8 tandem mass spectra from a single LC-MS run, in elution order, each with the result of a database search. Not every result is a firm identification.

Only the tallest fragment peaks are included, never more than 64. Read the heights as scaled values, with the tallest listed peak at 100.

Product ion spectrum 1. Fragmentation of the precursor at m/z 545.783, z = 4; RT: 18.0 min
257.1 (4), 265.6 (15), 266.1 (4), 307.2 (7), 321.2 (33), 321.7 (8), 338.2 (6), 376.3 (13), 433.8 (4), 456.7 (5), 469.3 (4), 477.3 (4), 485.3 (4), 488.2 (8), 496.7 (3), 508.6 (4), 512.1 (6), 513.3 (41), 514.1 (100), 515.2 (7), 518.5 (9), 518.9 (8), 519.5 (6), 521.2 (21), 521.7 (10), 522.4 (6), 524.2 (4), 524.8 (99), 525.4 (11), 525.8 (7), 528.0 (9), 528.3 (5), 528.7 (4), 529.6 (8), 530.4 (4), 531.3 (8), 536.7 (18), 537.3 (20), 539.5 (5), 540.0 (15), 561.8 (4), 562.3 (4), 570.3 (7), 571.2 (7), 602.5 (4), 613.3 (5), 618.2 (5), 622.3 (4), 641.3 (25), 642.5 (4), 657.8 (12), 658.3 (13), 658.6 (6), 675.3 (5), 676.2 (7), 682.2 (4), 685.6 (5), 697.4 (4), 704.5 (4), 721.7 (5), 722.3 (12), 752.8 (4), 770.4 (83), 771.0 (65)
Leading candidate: [+304.2071]-AHQPQASDANREPVAER
ID confidence: 0.99
Source protein: Centrosomal protein of 68 kDa (CEP68, Q76N32)
Ion assignments:
257.1 4 none
265.6 15 none
266.1 4 none
307.2 7 none
321.2 33 b(3)^2
321.7 8 none
338.2 6 none
376.3 13 b(1)
433.8 4 none
456.7 5 none
469.3 4 none
477.3 4 none
485.3 4 none
488.2 8 none
496.7 3 none
508.6 4 none
512.1 6 none
513.3 41 b(2)
514.1 100 y(14)^3
515.2 7 none
518.5 9 none
518.9 8 none
519.5 6 none
521.2 21 y(9)^2
521.7 10 none
522.4 6 none
524.2 4 none
524.8 99 none
525.4 11 none
525.8 7 none
528.0 9 none
528.3 5 none
528.7 4 none
529.6 8 none
530.4 4 none
531.3 8 none
536.7 18 none
537.3 20 b(12)^3
539.5 5 none
540.0 15 none
561.8 4 none
562.3 4 none
570.3 7 none
571.2 7 none
602.5 4 none
613.3 5 none
618.2 5 none
622.3 4 none
641.3 25 b(3)
642.5 4 b(3) isotope
657.8 12 none
658.3 13 y(12)^2
658.6 6 none
675.3 5 none
676.2 7 none
682.2 4 none
685.6 5 none
697.4 4 none
704.5 4 none
721.7 5 none
722.3 12 y(13)^2
752.8 4 none
770.4 83 y(14)^2
771.0 65 none

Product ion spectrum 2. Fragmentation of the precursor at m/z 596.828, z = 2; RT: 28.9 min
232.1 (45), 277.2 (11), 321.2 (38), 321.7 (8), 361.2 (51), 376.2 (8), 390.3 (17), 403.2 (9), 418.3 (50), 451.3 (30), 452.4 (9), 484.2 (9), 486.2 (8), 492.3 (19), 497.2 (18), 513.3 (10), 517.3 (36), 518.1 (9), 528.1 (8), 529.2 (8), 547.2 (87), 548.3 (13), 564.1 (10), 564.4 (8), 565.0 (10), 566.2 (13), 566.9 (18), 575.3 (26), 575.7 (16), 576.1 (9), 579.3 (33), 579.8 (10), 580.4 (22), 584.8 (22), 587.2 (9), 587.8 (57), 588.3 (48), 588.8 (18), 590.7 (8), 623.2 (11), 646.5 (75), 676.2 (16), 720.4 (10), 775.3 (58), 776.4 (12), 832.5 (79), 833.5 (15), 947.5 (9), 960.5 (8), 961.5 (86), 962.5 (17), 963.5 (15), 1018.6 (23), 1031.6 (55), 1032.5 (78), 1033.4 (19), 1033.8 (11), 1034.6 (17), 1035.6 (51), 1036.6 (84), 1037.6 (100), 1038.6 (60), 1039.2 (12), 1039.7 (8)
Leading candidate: [+304.2071]-LVEGEEGR
ID confidence: 0.99
Ion assignments:
232.1 45 y(2)
277.2 11 none
321.2 38 none
321.7 8 none
361.2 51 y(3)
376.2 8 none
390.3 17 a(1)
403.2 9 none
418.3 50 b(1)
451.3 30 none
452.4 9 none
484.2 9 none
486.2 8 none
492.3 19 none
497.2 18 none
513.3 10 none
517.3 36 b(2)
518.1 9 b(2) isotope
528.1 8 none
529.2 8 none
547.2 87 y(5)
548.3 13 y(5) isotope
564.1 10 none
564.4 8 none
565.0 10 none
566.2 13 none
566.9 18 none
575.3 26 none
575.7 16 none
576.1 9 none
579.3 33 none
579.8 10 none
580.4 22 none
584.8 22 none
587.2 9 none
587.8 57 p-H2O^2
588.3 48 none
588.8 18 none
590.7 8 none
623.2 11 none
646.5 75 b(3)
676.2 16 y(6)
720.4 10 none
775.3 58 y(7)
776.4 12 y(7) isotope
832.5 79 b(5)
833.5 15 b(5) isotope
947.5 9 none
960.5 8 none
961.5 86 b(6)
962.5 17 b(6) isotope
963.5 15 none
1018.6 23 b(7)
1031.6 55 none
1032.5 78 none
1033.4 19 none
1033.8 11 none
1034.6 17 none
1035.6 51 none
1036.6 84 none
1037.6 100 none
1038.6 60 none
1039.2 12 none
1039.7 8 none

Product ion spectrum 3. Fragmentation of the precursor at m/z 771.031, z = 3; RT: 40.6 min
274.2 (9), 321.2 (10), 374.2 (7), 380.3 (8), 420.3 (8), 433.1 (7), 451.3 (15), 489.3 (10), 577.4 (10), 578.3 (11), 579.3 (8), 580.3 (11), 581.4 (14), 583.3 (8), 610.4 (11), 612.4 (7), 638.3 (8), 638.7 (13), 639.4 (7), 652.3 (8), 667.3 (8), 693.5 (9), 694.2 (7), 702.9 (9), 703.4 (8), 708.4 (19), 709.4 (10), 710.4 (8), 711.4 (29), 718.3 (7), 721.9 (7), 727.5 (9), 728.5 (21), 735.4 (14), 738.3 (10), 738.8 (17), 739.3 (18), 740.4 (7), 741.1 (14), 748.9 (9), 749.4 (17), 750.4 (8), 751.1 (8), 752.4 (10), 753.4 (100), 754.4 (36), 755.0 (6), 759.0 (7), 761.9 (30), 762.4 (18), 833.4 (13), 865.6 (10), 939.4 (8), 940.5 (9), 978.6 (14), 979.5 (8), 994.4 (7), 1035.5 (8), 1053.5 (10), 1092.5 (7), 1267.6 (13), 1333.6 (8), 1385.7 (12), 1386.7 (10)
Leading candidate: [+304.2071]-GADGM[+15.9949]ILGGPQSDSDTDAQR
ID confidence: 0.90
Source protein: ATPase family gene 2 protein homolog A (AFG2A, Q8NB90)
Ion assignments:
274.2 9 none
321.2 10 none
374.2 7 y(3)
380.3 8 none
420.3 8 none
433.1 7 none
451.3 15 none
489.3 10 y(4)
577.4 10 a(4)
578.3 11 none
579.3 8 none
580.3 11 none
581.4 14 none
583.3 8 none
610.4 11 y(11)^2
612.4 7 none
638.3 8 none
638.7 13 y(12)^2
639.4 7 none
652.3 8 none
667.3 8 y(13)^2
693.5 9 none
694.2 7 none
702.9 9 b(12)^2
703.4 8 none
708.4 19 none
709.4 10 none
710.4 8 none
711.4 29 none
718.3 7 none
721.9 7 none
727.5 9 none
728.5 21 none
735.4 14 none
738.3 10 none
738.8 17 none
739.3 18 none
740.4 7 none
741.1 14 none
748.9 9 none
749.4 17 none
750.4 8 none
751.1 8 none
752.4 10 b(5)
753.4 100 none
754.4 36 none
755.0 6 none
759.0 7 none
761.9 30 none
762.4 18 none
833.4 13 none
865.6 10 b(6)
939.4 8 none
940.5 9 none
978.6 14 b(7)
979.5 8 b(7) isotope
994.4 7 y(9)
1035.5 8 b(8)
1053.5 10 none
1092.5 7 b(9)
1267.6 13 none
1333.6 8 y(13)
1385.7 12 none
1386.7 10 none

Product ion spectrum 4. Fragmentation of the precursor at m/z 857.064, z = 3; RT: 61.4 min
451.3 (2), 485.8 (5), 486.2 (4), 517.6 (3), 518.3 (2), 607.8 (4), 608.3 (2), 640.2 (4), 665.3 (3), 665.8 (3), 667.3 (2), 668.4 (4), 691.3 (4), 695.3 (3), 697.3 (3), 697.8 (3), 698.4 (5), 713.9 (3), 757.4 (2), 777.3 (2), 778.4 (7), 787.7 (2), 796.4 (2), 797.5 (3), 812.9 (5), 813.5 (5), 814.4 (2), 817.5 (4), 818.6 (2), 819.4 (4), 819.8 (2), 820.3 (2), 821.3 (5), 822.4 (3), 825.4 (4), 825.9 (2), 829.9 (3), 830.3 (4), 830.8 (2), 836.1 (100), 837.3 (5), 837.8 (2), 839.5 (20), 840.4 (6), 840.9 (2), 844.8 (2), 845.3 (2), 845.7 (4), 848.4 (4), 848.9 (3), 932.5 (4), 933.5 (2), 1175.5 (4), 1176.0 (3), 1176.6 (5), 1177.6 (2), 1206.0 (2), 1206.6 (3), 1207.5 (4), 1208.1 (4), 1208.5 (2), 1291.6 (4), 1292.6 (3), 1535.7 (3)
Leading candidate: [+304.2071]-GIINDDEDDEDLM[+15.9949]MASGRPR
ID confidence: 0.65
Not ruled out: [+304.2071]-GIINDDEDDEDLMM[+15.9949]ASGRPR (0.25)
Source protein: WD repeat and HMG-box DNA-binding protein 1 (WDHD1, O75717)
Ion assignments, assuming the first:
451.3 2 none
485.8 5 none
486.2 4 none
517.6 3 none
518.3 2 none
607.8 4 none
608.3 2 none
640.2 4 none
665.3 3 none
665.8 3 none
667.3 2 none
668.4 4 none
691.3 4 none
695.3 3 none
697.3 3 y(12)^2
697.8 3 none
698.4 5 none
713.9 3 none
757.4 2 none
777.3 2 none
778.4 7 none
787.7 2 none
796.4 2 none
797.5 3 none
812.9 5 none
813.5 5 none
814.4 2 none
817.5 4 b(5)
818.6 2 b(5) isotope
819.4 4 y(14)^2
819.8 2 none
820.3 2 none
821.3 5 none
822.4 3 none
825.4 4 none
825.9 2 none
829.9 3 none
830.3 4 none
830.8 2 none
836.1 100 none
837.3 5 none
837.8 2 none
839.5 20 none
840.4 6 none
840.9 2 none
844.8 2 none
845.3 2 none
845.7 4 none
848.4 4 none
848.9 3 none
932.5 4 b(6)
933.5 2 b(6) isotope
1175.5 4 none
1176.0 3 none
1176.6 5 b(8)
1177.6 2 b(8) isotope
1206.0 2 none
1206.6 3 none
1207.5 4 none
1208.1 4 none
1208.5 2 none
1291.6 4 b(9)
1292.6 3 b(9) isotope
1535.7 3 b(11)

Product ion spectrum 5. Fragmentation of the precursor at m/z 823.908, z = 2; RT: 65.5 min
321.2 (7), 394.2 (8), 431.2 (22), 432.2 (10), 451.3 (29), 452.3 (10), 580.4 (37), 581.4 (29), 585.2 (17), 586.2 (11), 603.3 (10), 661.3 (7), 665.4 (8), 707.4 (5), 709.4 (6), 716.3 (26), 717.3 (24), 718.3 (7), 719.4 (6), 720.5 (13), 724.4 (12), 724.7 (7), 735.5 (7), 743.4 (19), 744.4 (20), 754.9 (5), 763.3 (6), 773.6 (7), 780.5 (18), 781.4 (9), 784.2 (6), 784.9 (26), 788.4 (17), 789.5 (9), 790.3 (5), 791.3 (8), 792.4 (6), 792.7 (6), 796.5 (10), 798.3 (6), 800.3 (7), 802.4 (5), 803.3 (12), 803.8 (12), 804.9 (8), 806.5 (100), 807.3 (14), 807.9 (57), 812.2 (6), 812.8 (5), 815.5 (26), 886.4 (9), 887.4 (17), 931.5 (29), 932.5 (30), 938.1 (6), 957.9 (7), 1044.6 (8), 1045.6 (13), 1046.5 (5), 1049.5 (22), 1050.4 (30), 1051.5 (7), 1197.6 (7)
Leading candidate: [+42.0106]-SDEASAITSYEK[+304.2071]
ID confidence: 0.90
Source protein: Protein FAM199X (FAM199X, Q6PEV8)
Ion assignments:
321.2 7 none
394.2 8 none
431.2 22 none
432.2 10 none
451.3 29 y(1)
452.3 10 y(1) isotope
580.4 37 y(2)
581.4 29 none
585.2 17 b(6)-H2O
586.2 11 none
603.3 10 b(6)
661.3 7 none
665.4 8 none
707.4 5 none
709.4 6 none
716.3 26 b(7)
717.3 24 none
718.3 7 none
719.4 6 none
720.5 13 none
724.4 12 none
724.7 7 none
735.5 7 none
743.4 19 y(3)
744.4 20 none
754.9 5 none
763.3 6 none
773.6 7 none
780.5 18 none
781.4 9 none
784.2 6 none
784.9 26 none
788.4 17 none
789.5 9 none
790.3 5 none
791.3 8 none
792.4 6 none
792.7 6 none
796.5 10 none
798.3 6 none
800.3 7 none
802.4 5 none
803.3 12 none
803.8 12 none
804.9 8 none
806.5 100 none
807.3 14 none
807.9 57 none
812.2 6 none
812.8 5 none
815.5 26 none
886.4 9 b(9)-H2O
887.4 17 none
931.5 29 y(5)
932.5 30 none
938.1 6 none
957.9 7 none
1044.6 8 y(6)
1045.6 13 none
1046.5 5 none
1049.5 22 b(10)-H2O
1050.4 30 none
1051.5 7 none
1197.6 7 none

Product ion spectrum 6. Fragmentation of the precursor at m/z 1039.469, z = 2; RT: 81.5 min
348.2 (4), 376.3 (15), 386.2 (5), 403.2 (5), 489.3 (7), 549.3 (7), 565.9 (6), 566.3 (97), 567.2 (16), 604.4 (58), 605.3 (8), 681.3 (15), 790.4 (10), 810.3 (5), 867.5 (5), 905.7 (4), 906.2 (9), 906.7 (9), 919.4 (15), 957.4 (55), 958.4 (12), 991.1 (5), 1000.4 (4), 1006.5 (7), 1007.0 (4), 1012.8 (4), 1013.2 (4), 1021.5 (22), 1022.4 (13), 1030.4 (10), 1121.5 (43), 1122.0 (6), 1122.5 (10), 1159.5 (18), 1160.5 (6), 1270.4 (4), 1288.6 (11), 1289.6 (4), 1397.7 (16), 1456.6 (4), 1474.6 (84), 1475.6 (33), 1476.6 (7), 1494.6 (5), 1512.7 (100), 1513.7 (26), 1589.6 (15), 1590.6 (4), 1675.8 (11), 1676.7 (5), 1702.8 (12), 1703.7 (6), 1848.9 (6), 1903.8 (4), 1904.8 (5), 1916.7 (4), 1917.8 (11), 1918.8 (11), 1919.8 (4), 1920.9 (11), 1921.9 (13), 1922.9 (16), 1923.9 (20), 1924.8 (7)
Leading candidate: [+304.2071]-ALDGEESDFEDYPMR
ID confidence: 0.99
Source protein: Spindle and kinetochore-associated protein 3 (SKA3, Q8IX90)
Ion assignments:
348.2 4 a(1)
376.3 15 b(1)
386.2 5 y(3)-NH3
403.2 5 y(3)
489.3 7 b(2)
549.3 7 y(4)-NH3
565.9 6 none
566.3 97 y(4)
567.2 16 y(4) isotope
604.4 58 b(3)
605.3 8 b(3) isotope
681.3 15 y(5)
790.4 10 b(5)
810.3 5 y(6)
867.5 5 none
905.7 4 none
906.2 9 none
906.7 9 none
919.4 15 b(6)
957.4 55 y(7)
958.4 12 y(7) isotope
991.1 5 none
1000.4 4 none
1006.5 7 b(7)
1007.0 4 none
1012.8 4 none
1013.2 4 none
1021.5 22 none
1022.4 13 none
1030.4 10 p-H2O^2
1121.5 43 b(8)
1122.0 6 none
1122.5 10 none
1159.5 18 y(9)
1160.5 6 y(9) isotope
1270.4 4 y(10)-H2O
1288.6 11 y(10)
1289.6 4 y(10) isotope
1397.7 16 b(10)
1456.6 4 y(12)-H2O
1474.6 84 y(12)
1475.6 33 y(12) isotope
1476.6 7 none
1494.6 5 b(11)-H2O
1512.7 100 b(11)
1513.7 26 b(11) isotope
1589.6 15 y(13)
1590.6 4 y(13) isotope
1675.8 11 b(12)
1676.7 5 b(12) isotope
1702.8 12 y(14)
1703.7 6 y(14) isotope
1848.9 6 none
1903.8 4 b(14)
1904.8 5 b(14) isotope
1916.7 4 none
1917.8 11 none
1918.8 11 none
1919.8 4 none
1920.9 11 none
1921.9 13 none
1922.9 16 none
1923.9 20 none
1924.8 7 none

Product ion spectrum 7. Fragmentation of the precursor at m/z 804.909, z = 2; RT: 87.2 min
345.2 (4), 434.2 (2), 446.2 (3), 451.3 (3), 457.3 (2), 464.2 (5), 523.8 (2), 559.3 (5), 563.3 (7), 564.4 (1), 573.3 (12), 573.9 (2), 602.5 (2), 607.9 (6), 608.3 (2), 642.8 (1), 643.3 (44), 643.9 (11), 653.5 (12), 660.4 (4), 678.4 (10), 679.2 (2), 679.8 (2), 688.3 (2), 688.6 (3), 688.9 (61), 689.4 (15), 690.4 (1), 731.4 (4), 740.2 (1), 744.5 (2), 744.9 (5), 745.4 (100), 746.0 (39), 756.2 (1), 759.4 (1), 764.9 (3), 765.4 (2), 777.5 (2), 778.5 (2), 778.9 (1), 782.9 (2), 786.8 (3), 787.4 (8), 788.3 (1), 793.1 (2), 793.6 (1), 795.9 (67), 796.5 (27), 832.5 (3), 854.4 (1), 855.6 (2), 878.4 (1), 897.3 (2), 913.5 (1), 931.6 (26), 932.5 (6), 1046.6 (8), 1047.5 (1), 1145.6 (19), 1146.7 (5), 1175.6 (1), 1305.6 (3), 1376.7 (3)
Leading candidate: [+304.2071]-EEPATVDVC[+57.0215]ALT
ID confidence: 0.99
Source protein: 2-oxoglutarate and iron-dependent oxygenase domain-containing protein 2 (OGFOD2, Q6N063)
Ion assignments:
345.2 4 none
434.2 2 b(1)
446.2 3 y(4)-H2O
451.3 3 none
457.3 2 none
464.2 5 y(4)
523.8 2 none
559.3 5 none
563.3 7 none
564.4 1 none
573.3 12 none
573.9 2 none
602.5 2 none
607.9 6 none
608.3 2 none
642.8 1 none
643.3 44 none
643.9 11 none
653.5 12 none
660.4 4 none
678.4 10 y(6)
679.2 2 y(6) isotope
679.8 2 none
688.3 2 none
688.6 3 none
688.9 61 none
689.4 15 none
690.4 1 none
731.4 4 b(4)
740.2 1 none
744.5 2 none
744.9 5 none
745.4 100 none
746.0 39 none
756.2 1 none
759.4 1 none
764.9 3 none
765.4 2 none
777.5 2 y(7)
778.5 2 none
778.9 1 none
782.9 2 none
786.8 3 none
787.4 8 none
788.3 1 none
793.1 2 none
793.6 1 none
795.9 67 p-H2O^2
796.5 27 none
832.5 3 b(5)
854.4 1 none
855.6 2 none
878.4 1 none
897.3 2 none
913.5 1 none
931.6 26 b(6)
932.5 6 b(6) isotope
1046.6 8 y(10) or b(7)
1047.5 1 none
1145.6 19 b(8)
1146.7 5 b(8) isotope
1175.6 1 none
1305.6 3 b(9)
1376.7 3 b(10)

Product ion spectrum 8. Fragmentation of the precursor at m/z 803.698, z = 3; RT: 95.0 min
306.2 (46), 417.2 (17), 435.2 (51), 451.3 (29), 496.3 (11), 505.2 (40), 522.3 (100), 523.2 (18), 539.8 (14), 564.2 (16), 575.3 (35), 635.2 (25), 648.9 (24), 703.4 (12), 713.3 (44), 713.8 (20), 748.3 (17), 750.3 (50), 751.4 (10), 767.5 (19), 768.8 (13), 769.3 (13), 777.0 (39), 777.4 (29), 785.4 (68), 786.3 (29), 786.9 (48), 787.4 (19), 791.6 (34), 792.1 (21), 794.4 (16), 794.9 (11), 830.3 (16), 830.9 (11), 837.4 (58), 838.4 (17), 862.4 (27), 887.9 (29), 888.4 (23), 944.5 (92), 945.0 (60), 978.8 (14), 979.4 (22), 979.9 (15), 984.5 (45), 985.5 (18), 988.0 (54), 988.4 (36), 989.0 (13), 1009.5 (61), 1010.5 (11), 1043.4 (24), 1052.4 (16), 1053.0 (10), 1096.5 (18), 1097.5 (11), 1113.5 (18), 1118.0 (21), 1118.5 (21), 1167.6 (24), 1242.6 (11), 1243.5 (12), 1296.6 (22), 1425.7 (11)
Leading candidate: [+304.2071]-EGEQNFSAEEFSDISEMR
ID confidence: 0.99
Source protein: Nck-associated protein 1-like (NCKAP1L, P55160)
Ion assignments:
306.2 46 y(2)
417.2 17 y(3)-H2O
435.2 51 y(3)
451.3 29 none
496.3 11 none
505.2 40 y(4)-NH3 or b(6)^2
522.3 100 y(4)
523.2 18 y(4) isotope
539.8 14 none
564.2 16 none
575.3 35 none
635.2 25 y(5)
648.9 24 none
703.4 12 none
713.3 44 b(10)^2
713.8 20 none
748.3 17 b(4)
750.3 50 y(6)
751.4 10 y(6) isotope
767.5 19 none
768.8 13 none
769.3 13 none
777.0 39 none
777.4 29 none
785.4 68 none
786.3 29 none
786.9 48 b(11)^2
787.4 19 none
791.6 34 none
792.1 21 none
794.4 16 none
794.9 11 none
830.3 16 b(12)^2
830.9 11 none
837.4 58 y(7)
838.4 17 y(7) isotope
862.4 27 b(5)
887.9 29 b(13)^2
888.4 23 none
944.5 92 b(14)^2
945.0 60 none
978.8 14 none
979.4 22 none
979.9 15 none
984.5 45 y(8)
985.5 18 y(8) isotope
988.0 54 b(15)^2
988.4 36 none
989.0 13 none
1009.5 61 b(6)
1010.5 11 b(6) isotope
1043.4 24 none
1052.4 16 b(16)^2
1053.0 10 none
1096.5 18 b(7)
1097.5 11 b(7) isotope
1113.5 18 y(9)
1118.0 21 b(17)^2
1118.5 21 none
1167.6 24 b(8)
1242.6 11 y(10)
1243.5 12 none
1296.6 22 b(9)
1425.7 11 b(10)

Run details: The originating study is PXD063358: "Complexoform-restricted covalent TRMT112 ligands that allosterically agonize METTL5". organism=Homo sapiens. Ramos cells treated with competitors (50 µM, 3 h) then alkyne probes (10 µM, 1 h); lysate click-conjugated to biotin-azide, streptavidin-enriched, on-bead trypsin digest, TMT labelled, fractionated; C18 nanoLC, Orbitrap MS3-based TMT quantification. Proteolysis: trypsin. Fragmentation was done with CID. Fragment masses are of low resolution, good to about 0.5 m/z.